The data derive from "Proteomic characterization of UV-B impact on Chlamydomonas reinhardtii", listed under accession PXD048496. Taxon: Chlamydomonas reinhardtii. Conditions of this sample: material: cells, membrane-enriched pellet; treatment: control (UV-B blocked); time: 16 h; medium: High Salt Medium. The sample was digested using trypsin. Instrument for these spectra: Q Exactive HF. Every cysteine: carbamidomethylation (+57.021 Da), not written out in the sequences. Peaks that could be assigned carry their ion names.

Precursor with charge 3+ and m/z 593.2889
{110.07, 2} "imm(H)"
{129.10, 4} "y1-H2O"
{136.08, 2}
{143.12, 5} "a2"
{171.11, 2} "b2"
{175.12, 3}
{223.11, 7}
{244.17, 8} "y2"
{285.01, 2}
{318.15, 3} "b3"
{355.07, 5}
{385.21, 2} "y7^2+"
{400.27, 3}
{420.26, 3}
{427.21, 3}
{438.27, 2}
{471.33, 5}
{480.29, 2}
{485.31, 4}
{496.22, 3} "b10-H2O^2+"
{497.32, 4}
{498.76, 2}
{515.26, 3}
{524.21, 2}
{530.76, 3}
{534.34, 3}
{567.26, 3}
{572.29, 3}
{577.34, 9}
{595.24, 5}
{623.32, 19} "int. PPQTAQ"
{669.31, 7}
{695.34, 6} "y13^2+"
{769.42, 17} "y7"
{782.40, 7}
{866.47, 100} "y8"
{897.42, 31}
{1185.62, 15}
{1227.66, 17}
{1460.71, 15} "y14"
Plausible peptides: {"GLM[Oxidation]AADEAHPPQTAQPK": "90%"}
Modified residues: oxidation on M3
Chemical formula: C75H120N22O26S
Error: -0.9 ppm
Backbone bonds with an ion: 6 of 16
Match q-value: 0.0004
Source protein: UspA domain-containing protein (CHLRE_07g356850v5, A0A2K3DLP2)
Order taken from the database: G1-L2, A5-H9, P11-Q15, P16-K17